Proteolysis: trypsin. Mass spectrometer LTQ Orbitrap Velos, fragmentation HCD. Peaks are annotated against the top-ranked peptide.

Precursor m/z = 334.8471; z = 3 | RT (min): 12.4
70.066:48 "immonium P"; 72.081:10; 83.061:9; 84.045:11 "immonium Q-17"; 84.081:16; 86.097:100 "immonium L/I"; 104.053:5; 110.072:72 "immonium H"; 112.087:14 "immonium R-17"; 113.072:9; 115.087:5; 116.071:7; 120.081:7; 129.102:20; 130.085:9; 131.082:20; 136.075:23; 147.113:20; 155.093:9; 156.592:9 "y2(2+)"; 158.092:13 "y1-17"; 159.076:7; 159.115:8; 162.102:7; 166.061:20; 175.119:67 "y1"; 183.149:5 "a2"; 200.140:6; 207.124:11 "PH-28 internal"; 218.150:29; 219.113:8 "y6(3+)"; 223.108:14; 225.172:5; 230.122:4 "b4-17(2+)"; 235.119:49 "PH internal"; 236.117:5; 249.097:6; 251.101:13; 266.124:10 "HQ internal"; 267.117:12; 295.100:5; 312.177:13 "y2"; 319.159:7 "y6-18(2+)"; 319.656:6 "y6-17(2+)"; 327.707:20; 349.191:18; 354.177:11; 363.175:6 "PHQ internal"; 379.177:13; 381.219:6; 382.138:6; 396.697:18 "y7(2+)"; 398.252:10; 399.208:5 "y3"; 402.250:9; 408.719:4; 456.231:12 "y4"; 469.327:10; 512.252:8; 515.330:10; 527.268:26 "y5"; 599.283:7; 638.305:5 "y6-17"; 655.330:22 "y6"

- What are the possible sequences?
  IPHQAGSHR
Probability: 99%